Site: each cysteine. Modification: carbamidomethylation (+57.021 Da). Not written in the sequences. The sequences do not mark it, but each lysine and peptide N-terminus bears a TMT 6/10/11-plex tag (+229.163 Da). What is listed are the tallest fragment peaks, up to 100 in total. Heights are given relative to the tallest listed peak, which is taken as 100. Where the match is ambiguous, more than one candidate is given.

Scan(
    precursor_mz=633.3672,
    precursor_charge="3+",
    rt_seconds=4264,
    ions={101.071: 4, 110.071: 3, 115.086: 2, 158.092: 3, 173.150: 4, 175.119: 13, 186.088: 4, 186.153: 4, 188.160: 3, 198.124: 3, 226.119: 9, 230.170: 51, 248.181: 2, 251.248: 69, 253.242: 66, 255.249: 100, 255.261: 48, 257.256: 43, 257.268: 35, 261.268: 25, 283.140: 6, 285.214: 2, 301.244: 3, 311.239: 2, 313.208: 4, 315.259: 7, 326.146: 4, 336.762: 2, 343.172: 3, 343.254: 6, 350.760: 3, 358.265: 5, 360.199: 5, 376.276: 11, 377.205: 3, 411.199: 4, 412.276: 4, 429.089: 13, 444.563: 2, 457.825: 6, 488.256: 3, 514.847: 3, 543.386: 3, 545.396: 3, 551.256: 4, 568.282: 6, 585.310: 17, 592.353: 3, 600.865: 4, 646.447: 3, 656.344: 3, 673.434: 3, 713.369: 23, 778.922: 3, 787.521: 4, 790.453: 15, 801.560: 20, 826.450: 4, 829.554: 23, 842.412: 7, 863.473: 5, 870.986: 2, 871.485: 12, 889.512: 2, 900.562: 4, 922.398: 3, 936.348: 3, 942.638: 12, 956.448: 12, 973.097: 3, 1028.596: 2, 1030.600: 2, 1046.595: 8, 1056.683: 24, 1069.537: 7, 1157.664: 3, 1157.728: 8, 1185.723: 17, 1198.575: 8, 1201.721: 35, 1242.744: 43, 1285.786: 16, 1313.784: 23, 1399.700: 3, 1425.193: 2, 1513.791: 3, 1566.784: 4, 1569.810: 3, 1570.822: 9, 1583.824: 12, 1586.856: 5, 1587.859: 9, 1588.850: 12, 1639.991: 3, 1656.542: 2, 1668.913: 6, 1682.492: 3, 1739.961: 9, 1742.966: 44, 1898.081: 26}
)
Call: LKELNEGAPQGQR (99%)
Mods: only the fixed ones
Molecular formula: C76[13C]8H142N22[15N]2O25
Backbone bonds with an ion: 11 of 12
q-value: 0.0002
Stretches of unproven order: G11-Q12
Marked peaks: 230.170 -> whole tag; 1242.744 -> b7; 1898.081 -> parent; 1056.683 -> b5; 713.369 -> y7; 829.554 -> b3; 1313.784 -> b8; 801.560 -> a3; 1185.723 -> b6; 585.310 -> y5; 1285.786 -> a8; 175.119 -> y1; 956.448 -> y9; 942.638 -> b4; 226.119 -> int(GAP); 1157.728 -> a6; 1198.575 -> y11; 315.259 -> a1; 1069.537 -> y10; 842.412 -> y8; 343.254 -> b1; 568.282 -> y5-NH3; 283.140 -> int(PQG); 360.199 -> y3; 411.199 -> int(PQGQ); 101.071 -> imm. Q; 158.092 -> y1-NH3; 350.760 -> b2^2+; 488.256 -> y4; 343.172 -> y3-NH3; 656.344 -> y6

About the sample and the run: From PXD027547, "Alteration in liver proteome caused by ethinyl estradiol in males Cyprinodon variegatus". The sample was sourced from Cyprinodon variegatus. Sample conditions: run type: fraction series; material: liver; sex: male; TMT mix: 5 ethinyl estradiol 100 ng/L pools and 5 solvent control (DMSO) pools; time: 7 days exposure. Digestion enzyme: trypsin. Source instrument: LTQ Orbitrap Elite.